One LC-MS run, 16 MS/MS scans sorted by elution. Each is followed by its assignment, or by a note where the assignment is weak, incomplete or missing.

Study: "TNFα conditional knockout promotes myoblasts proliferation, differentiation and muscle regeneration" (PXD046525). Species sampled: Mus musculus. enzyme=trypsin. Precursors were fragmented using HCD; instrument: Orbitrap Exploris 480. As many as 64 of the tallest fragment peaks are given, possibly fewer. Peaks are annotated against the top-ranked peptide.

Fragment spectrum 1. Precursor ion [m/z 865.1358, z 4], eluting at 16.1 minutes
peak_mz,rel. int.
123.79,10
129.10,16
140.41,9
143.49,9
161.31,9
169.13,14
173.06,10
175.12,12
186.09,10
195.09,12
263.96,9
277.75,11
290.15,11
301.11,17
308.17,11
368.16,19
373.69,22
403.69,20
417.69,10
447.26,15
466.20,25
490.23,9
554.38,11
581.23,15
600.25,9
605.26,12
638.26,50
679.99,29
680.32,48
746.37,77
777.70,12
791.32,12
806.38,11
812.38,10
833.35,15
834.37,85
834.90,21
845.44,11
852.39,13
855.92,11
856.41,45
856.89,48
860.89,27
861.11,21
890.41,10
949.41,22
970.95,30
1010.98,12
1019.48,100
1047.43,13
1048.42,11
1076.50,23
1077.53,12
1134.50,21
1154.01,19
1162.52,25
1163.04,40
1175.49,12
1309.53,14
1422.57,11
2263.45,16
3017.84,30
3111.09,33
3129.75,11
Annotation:
y4: 447.26
y7: 746.37
y7^2: 373.69
y8: 845.44
y17^2: 834.90
y20^2: 970.95
y21^2: 1019.48
y21^3: 679.99
y22^2: 1076.50
y24^2: 1162.52
b4: 466.20
b5: 581.23
b6: 638.26
b7^2: 368.16
b8: 834.37
b8^2: 417.69
b9: 949.41
b11: 1134.50
y1-H2O: 129.10
y18-NH3^2: 890.41
y21-NH3^2: 1010.98
y24-NH3^2: 1154.01
a8: 806.38
precursor-NH3^4: 860.89
N(deam)G internal: 173.06
GQ internal: 186.09
QN(deam)G internal: 301.11
y21^3 M+1: 680.32
Ranked matches:
1. HAEQN(deam)GPVDGQGDNPGSQAAEHGADTAVPSDGDKK (confidence 90%)
Calculated mass: 3456.5050 Da | From protein: Heat shock 70 kDa protein 4 (Hspa4, Q61316) | Stretches of unproven order: H1-Q4, G10-Q11, G12-D13, G16-Q18, A19-A27, P29-D31, G32-K35

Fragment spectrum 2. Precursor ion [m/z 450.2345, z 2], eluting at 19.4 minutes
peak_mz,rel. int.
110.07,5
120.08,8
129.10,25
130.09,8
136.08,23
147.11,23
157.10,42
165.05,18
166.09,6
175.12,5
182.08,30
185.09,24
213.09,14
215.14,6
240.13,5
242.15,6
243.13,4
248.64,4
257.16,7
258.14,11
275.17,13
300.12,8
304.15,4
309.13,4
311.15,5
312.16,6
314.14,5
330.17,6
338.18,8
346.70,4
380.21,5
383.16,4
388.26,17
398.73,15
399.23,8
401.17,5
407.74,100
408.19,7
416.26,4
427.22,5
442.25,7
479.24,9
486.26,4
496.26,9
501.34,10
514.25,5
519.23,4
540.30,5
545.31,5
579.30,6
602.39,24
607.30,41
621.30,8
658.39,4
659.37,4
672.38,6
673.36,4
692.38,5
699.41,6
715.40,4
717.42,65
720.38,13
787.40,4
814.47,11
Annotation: none made
Ranked matches: not identified

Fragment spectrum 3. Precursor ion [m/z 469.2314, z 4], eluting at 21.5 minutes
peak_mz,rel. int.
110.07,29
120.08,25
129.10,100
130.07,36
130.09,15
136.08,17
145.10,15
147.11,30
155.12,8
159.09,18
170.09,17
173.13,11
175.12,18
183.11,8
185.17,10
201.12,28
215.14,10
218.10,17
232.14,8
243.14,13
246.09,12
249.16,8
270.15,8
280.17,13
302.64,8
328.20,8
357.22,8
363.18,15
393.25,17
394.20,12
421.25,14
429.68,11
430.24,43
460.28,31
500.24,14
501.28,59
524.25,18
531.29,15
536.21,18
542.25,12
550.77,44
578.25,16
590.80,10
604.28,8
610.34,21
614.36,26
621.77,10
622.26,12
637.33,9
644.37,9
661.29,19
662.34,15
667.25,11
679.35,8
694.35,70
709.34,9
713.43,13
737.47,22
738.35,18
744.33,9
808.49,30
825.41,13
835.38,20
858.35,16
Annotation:
y1: 147.11
y5: 604.28
y5^2: 302.64
y6: 661.29
y13^2: 709.34
b4: 328.20
b8: 744.33
b11^2: 550.77
y1-H2O: 129.10
y1-NH3: 130.09
b3-H2O^2: 120.08
b11-NH3^2: 542.25
Ranked matches:
1. KGAAEDGDKLDIGNT(-h2o)EMK (confidence 30%)
2. KGAAEDGDKLDIGNTE(-h2o)MK (confidence 10%)
Positional isomers that this scan does not fully resolve.

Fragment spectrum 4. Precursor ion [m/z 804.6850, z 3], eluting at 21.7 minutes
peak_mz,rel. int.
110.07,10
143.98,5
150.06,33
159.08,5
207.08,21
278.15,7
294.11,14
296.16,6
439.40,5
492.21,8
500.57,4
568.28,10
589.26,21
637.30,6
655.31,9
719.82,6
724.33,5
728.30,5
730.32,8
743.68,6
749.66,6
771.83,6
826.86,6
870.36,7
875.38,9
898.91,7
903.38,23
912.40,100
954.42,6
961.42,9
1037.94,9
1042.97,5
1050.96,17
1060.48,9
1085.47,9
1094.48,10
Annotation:
y1: 150.06
y2: 207.08
y3: 294.11
y5: 492.21
y6: 589.26
b5: 568.28
b6: 655.31
b9: 954.42
b16^2: 826.86
b19^2: 912.40
y12-H2O: 1094.48
b6-H2O: 637.30
b18-NH3^2: 875.38
b19-H2O^2: 903.38
b22-H2O^2: 1050.96
SA internal: 159.08
PPT-H2O internal: 278.15
PPT internal: 296.16
H immonium: 110.07
Ranked matches:
1. ETSLHSPSN(deam)TSASHSQGGGPPTSGM (confidence 90%)
Calculated mass: 2411.0295 Da | From protein: Synaptophysin-like protein 1 (Sypl1, O09117) | Stretches of unproven order: E1-H5, P7-N9, T10-Q16, P21-T22

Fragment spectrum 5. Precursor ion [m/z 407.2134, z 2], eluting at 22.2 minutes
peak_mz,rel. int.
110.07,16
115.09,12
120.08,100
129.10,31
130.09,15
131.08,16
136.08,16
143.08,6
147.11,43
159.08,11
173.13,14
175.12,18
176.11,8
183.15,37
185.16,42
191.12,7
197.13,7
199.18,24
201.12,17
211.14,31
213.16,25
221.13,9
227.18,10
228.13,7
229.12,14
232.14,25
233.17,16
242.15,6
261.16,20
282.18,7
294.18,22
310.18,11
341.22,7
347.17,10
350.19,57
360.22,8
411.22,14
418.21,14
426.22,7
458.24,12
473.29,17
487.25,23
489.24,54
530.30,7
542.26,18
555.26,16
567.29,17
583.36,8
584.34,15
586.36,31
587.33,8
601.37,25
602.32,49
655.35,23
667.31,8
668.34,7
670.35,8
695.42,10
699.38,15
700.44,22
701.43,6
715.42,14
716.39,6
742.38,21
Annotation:
y1: 147.11
y2: 310.18
y3: 411.22
y4: 542.26
y5: 655.35
y6: 742.38
b2: 159.08
b6: 667.31
y1-H2O: 129.10
y1-NH3: 130.09
a2: 131.08
Y immonium: 136.08
Ranked matches:
1. ASLMTYK (confidence 99%)
Calculated mass: 812.4102 Da | From protein: Glutamate dehydrogenase 1, mitochondrial (Glud1, P26443) | Stretches of unproven order: none

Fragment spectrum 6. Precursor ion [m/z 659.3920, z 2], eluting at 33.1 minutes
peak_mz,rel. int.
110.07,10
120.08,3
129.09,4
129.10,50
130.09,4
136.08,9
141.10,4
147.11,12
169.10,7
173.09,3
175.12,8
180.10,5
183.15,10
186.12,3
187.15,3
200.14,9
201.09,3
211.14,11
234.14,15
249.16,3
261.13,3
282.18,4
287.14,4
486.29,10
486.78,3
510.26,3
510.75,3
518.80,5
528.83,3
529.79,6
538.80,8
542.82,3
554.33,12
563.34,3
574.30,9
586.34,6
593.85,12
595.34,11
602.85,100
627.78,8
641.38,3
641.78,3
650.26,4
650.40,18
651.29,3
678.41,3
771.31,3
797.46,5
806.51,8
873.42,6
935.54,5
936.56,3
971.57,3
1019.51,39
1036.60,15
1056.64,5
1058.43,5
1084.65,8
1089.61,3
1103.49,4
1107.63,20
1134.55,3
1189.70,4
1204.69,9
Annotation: none made
Ranked matches: unidentified

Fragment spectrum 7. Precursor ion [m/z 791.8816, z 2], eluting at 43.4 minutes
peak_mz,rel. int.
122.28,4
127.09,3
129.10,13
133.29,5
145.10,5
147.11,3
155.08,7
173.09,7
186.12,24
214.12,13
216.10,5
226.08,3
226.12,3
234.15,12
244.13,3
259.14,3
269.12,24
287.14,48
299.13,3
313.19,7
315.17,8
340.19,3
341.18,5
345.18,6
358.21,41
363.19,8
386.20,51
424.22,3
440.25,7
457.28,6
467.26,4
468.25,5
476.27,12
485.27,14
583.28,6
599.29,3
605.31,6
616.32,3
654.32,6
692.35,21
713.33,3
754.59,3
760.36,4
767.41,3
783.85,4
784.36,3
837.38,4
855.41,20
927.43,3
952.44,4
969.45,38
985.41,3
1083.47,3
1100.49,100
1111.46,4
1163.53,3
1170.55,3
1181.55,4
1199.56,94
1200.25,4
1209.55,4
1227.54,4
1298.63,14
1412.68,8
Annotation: none made
Ranked matches: no peptide assigned

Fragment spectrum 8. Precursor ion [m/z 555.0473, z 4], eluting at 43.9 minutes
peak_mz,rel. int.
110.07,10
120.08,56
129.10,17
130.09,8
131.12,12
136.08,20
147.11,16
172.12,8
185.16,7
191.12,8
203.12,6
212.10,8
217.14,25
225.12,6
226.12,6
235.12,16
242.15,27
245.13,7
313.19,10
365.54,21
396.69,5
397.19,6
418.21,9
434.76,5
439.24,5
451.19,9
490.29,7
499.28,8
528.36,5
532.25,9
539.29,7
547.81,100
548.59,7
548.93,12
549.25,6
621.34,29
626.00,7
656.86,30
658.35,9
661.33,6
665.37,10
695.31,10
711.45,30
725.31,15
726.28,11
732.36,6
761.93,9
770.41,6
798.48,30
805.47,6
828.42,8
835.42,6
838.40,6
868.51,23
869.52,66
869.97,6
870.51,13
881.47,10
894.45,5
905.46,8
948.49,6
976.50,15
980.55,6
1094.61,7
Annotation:
y1: 147.11
y8: 770.41
y10^2: 499.28
y11: 1094.61
y11^2: 547.81
y11^3: 365.54
y12^2: 621.34
y13^2: 656.86
y15^2: 761.93
y17^2: 869.97
y18^3: 626.00
y19^3: 658.35
b2: 245.13
b6: 695.31
b7^2: 396.69
b8: 905.46
b9: 976.50
y1-H2O: 129.10
y1-NH3: 130.09
y11-NH3^2: 539.29
a2: 217.14
PGG internal: 212.10
PH internal: 235.12
PHSEPL internal: 661.33
H immonium: 110.07
F immonium: 120.08
Ranked matches:
1. MLPHSEPLAFPARPGGQGNIK (confidence 99%)
Calculated mass: 2216.1524 Da | From protein: Heat shock protein beta-7 (Hspb7, P35385) | Stretches of unproven order: M1-L2, S5-E6, A12-R13, P14-I20

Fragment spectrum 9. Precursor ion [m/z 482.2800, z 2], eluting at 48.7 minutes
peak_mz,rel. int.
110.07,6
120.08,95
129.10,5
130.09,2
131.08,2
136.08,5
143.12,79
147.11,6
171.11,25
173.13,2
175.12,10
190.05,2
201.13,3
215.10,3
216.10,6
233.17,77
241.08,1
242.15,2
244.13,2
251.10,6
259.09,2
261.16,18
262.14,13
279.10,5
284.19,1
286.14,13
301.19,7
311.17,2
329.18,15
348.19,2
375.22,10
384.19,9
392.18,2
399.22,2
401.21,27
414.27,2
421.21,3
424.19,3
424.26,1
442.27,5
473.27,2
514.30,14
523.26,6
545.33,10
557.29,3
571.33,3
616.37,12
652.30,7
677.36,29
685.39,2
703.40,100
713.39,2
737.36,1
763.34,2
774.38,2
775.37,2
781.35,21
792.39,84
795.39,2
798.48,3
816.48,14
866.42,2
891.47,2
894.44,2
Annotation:
y1: 147.11
y2: 262.14
y3: 375.22
y5: 545.33
y6: 616.37
y7: 703.40
y8: 816.48
b2: 261.16
b3: 348.19
y1-H2O: 129.10
y1-NH3: 130.09
y2-H2O: 244.13
y7-H2O: 685.39
y8-H2O: 798.48
b4-H2O: 401.21
a2: 233.17
precursor-H2O^2: 473.27
GL-CO internal: 143.12
GL internal: 171.11
LS-CO internal: 173.13
LS internal: 201.13
SAG internal: 216.10
AGL internal: 242.15
GLI internal: 284.19
LSAG internal: 329.18
GLID internal: 399.22
F immonium: 120.08
Ranked matches:
1. FLSAGLIDK (confidence 99%)
Calculated mass: 962.5437 Da | From protein: Transmembrane protein 43 (Tmem43, Q9DBS1) | Stretches of unproven order: G5-L6

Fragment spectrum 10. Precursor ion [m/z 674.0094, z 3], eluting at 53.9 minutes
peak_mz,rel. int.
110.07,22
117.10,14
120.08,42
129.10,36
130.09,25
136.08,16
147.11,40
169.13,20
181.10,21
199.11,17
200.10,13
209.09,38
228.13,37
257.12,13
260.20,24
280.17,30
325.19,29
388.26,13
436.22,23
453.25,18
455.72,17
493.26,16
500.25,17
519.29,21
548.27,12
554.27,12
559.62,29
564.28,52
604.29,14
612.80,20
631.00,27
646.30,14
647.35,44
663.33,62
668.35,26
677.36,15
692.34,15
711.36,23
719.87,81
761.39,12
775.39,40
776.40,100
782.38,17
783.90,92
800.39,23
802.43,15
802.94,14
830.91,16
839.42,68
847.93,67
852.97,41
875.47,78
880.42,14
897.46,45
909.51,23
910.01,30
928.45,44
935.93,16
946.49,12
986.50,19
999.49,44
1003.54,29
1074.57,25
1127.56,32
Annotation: none made
Ranked matches: no reliable match

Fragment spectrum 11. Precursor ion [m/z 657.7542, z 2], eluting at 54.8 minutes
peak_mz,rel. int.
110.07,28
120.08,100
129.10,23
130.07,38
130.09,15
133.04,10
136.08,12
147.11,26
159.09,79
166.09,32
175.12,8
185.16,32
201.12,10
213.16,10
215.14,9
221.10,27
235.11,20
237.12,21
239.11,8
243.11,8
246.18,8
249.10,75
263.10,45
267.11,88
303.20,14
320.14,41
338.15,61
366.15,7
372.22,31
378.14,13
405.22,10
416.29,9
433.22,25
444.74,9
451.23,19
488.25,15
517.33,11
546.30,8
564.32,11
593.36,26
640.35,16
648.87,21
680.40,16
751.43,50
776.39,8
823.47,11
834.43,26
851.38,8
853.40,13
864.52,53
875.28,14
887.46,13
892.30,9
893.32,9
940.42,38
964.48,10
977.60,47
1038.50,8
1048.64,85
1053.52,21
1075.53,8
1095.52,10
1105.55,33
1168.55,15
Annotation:
y1: 166.09
y2: 237.12
b2: 243.11
b8: 892.30
b8-NH3: 875.28
F immonium: 120.08
C(cam) immonium: 133.04
W immonium: 159.09
Ranked matches:
1. NQGQC(cam)GSC(cam)WAF (confidence 60%)

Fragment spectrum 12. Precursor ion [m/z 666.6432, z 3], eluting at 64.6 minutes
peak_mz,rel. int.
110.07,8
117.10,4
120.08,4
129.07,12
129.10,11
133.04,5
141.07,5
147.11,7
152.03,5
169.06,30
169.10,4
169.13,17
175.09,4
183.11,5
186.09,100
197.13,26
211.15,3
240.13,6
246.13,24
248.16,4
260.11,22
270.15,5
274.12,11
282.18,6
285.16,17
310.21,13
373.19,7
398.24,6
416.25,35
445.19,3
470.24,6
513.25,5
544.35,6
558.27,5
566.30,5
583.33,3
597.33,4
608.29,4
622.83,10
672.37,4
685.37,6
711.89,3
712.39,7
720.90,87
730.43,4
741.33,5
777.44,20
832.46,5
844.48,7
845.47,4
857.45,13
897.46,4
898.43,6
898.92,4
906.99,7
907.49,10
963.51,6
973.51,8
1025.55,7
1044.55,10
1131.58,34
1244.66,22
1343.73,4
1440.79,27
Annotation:
y1: 147.11
y6: 685.37
y13^2: 741.33
y16^2: 898.43
y1-H2O: 129.10
a2: 175.09
F immonium: 120.08
Ranked matches:
1. MASNIFGTPEENPPSWAK with a sodium ion in place of a proton (+21.982 Da); the site is not settled (confidence 25%)

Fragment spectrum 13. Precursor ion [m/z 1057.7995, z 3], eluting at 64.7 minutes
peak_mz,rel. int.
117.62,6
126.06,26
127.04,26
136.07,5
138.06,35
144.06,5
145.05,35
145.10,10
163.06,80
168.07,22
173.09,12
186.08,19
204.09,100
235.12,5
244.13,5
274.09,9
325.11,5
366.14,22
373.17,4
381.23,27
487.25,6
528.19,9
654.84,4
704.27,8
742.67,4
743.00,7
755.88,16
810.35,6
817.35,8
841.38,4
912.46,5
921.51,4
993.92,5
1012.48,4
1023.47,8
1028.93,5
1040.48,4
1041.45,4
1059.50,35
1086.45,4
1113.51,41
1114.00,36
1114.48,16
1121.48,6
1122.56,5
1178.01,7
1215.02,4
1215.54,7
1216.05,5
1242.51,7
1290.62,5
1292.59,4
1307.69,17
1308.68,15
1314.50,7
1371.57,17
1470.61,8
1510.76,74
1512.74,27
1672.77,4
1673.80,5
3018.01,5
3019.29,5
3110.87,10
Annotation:
y3: 381.23
y8: 1012.48
y10: 1242.51
y11: 1371.57
y12: 1470.61
y18^2: 1028.93
y20^2: 1121.48
y21^2: 1178.01
b2: 173.09
b3: 244.13
b4: 373.17
b7: 704.27
b8: 817.35
y14-NH3^2: 841.38
a2: 145.10
Ranked matches:
1. TAAESEDILANAN(deam)GDDLVEDDEMEEIPHK (confidence 80%)

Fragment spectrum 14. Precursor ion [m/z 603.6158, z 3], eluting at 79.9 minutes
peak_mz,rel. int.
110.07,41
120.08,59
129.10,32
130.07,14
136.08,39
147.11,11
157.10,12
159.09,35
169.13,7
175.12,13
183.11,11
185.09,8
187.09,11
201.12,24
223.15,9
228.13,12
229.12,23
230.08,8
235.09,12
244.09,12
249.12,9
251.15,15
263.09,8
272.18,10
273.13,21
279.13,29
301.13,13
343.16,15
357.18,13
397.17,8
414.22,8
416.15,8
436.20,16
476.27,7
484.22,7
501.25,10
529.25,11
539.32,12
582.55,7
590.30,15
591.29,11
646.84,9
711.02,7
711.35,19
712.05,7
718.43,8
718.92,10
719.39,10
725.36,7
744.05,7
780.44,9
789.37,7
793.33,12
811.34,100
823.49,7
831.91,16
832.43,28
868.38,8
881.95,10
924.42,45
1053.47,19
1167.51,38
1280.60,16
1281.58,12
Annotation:
y1: 175.12
y3: 436.20
y6: 811.34
y7: 924.42
y8: 1053.47
y9: 1167.51
y10: 1280.60
b2: 229.12
b3: 343.16
b4: 529.25
y6-H2O: 793.33
y6-H2O^2: 397.17
b7-NH3: 868.38
a2: 201.12
a4: 501.25
LNE internal: 357.18
NWL internal: 414.22
DNW internal: 416.15
Y immonium: 136.08
W immonium: 159.09
Ranked matches:
1. LDNWLNELET(-h2o)YC(cam)TR (confidence 65%)
2. LDNWLNELE(-h2o)TYC(cam)TR (confidence 20%)
Positional isomers that this scan does not fully resolve.
From protein: Ras-related protein Rab-18 (Rab18, P35293)

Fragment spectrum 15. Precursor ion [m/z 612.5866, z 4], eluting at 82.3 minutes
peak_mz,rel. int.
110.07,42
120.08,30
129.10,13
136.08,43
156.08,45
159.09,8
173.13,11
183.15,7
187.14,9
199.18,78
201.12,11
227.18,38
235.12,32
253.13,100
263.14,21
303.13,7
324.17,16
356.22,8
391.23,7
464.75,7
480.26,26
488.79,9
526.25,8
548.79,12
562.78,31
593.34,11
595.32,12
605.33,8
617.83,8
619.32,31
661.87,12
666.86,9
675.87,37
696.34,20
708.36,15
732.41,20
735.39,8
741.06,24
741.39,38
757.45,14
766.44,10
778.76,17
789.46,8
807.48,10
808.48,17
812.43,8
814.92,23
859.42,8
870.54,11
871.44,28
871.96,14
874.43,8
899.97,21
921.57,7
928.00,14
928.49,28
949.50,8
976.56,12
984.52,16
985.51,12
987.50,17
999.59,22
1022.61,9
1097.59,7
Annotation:
y1: 156.08
y2: 253.13
y3: 324.17
y5: 480.26
y6: 593.34
y7: 708.36
y8: 871.44
y9: 984.52
y10: 1097.59
y11^2: 617.83
y20^3: 741.06
y21^3: 778.76
b2: 227.18
b9: 987.50
b12^2: 675.87
b13^2: 732.41
b16^2: 928.00
y2-H2O: 235.12
b6-H2O: 619.32
b12-H2O^2: 666.86
a2: 199.18
H immonium: 110.07
Y immonium: 136.08
y20^3 M+1: 741.39
Ranked matches:
1. ILTGDHVNHLIHLIYDLGVAPH (confidence 99%)
Calculated mass: 2446.3121 Da | From protein: CCA tRNA nucleotidyltransferase 1, mitochondrial (Trnt1, Q8K1J6) | Stretches of unproven order: T3-H9, G18-V19

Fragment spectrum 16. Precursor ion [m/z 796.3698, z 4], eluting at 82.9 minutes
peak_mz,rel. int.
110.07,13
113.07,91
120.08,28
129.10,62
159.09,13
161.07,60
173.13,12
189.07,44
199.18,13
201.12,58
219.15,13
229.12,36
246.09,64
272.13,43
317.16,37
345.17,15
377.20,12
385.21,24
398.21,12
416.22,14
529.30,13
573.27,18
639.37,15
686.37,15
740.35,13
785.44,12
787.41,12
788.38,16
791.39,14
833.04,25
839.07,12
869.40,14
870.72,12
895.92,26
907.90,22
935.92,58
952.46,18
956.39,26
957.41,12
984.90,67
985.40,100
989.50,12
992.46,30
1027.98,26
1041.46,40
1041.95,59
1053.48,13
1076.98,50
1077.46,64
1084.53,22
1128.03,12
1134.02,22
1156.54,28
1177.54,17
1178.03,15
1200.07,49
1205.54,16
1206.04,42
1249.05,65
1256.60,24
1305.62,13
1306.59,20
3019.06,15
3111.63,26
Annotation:
y3: 377.20
y6: 740.35
y7: 869.40
y15^2: 956.39
y16^2: 984.90
y17^2: 1041.46
y18^2: 1076.98
y21^2: 1205.54
y22^2: 1249.05
y22^3: 833.04
y23^2: 1305.62
y23^3: 870.72
b2: 189.07
b3: 246.09
b4: 345.17
b6: 573.27
b7: 686.37
y1-H2O: 129.10
y16-H3PO4^2: 935.92
y17-H3PO4^2: 992.46
y18-H3PO4^2: 1027.98
y19-H3PO4^2: 1084.53
y20-H3PO4^2: 1128.03
y21-H3PO4^2: 1156.54
y22-H3PO4^2: 1200.07
y23-H3PO4^2: 1256.60
a2: 161.07
IS-CO internal: 173.13
IS internal: 201.12
DI internal: 229.12
GVD internal: 272.13
GVDI internal: 385.21
H immonium: 110.07
F immonium: 120.08
y16^2 M+1: 985.40
y21^2 M+1: 1206.04
Ranked matches:
1. GMGVDIISGSLALGPIHEFHS(ph)DEFSETEK (confidence 90%)
Calculated mass: 3181.4315 Da | From protein: Caveolae-associated protein 4 (Cavin4, A2AMM0) | Stretches of unproven order: G1-M2, D5-I6, G9-L11, P15-D22, F24-E26, T27-K29